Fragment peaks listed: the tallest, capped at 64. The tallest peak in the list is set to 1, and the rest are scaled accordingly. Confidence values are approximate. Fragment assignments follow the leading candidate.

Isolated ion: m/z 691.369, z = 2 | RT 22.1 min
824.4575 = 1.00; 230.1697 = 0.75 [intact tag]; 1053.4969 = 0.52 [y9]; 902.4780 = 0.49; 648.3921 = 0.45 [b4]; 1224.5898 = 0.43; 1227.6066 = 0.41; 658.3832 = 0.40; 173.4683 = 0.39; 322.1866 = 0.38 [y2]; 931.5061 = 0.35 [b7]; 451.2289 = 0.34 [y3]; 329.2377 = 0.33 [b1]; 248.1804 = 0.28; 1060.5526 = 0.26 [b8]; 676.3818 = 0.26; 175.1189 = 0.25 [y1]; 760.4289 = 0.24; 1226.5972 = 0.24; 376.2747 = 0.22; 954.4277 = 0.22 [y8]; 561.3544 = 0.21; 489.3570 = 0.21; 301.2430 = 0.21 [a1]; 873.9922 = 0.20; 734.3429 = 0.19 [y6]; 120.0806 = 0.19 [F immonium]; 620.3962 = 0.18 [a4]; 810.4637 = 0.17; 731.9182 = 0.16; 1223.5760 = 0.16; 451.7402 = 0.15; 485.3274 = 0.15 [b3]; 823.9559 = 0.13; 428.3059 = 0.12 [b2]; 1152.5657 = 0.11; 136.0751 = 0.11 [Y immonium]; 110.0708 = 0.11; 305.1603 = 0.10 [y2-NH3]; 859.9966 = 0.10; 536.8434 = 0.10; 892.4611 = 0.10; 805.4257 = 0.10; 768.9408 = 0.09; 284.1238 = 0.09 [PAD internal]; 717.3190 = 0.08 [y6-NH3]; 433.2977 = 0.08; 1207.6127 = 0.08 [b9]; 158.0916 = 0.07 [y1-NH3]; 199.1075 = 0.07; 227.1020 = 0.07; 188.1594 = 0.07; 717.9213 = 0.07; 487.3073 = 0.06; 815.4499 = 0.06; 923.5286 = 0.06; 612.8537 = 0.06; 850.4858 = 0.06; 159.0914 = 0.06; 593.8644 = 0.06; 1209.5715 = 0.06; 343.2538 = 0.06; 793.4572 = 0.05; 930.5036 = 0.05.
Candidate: [+229.1629]-VVGYPADEFR
Confidence: 99%
PTMs: a TMT 6/10/11-plex tag on the N-terminus | Monoisotopic mass: 1380.7241 Da | Cleavages seen: 7 of 9 | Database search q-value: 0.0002 | From protein: Elongation of fatty acids protein (CTHT_0028400, G0S7J8) | Position in protein: 37-46 | Species: Chaetomium thermophilum | Precursor neutral mass: 1380.723 Da

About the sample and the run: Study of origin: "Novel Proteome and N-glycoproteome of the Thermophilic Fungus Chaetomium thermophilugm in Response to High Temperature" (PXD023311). Sample species: Thermochaetoides thermophila. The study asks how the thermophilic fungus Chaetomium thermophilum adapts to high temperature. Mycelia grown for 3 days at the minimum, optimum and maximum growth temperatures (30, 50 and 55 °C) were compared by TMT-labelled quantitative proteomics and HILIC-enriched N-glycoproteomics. Enzymatic digestion was performed using trypsin. Peptides were fragmented with HCD and the spectra were recorded on Q Exactive Plus.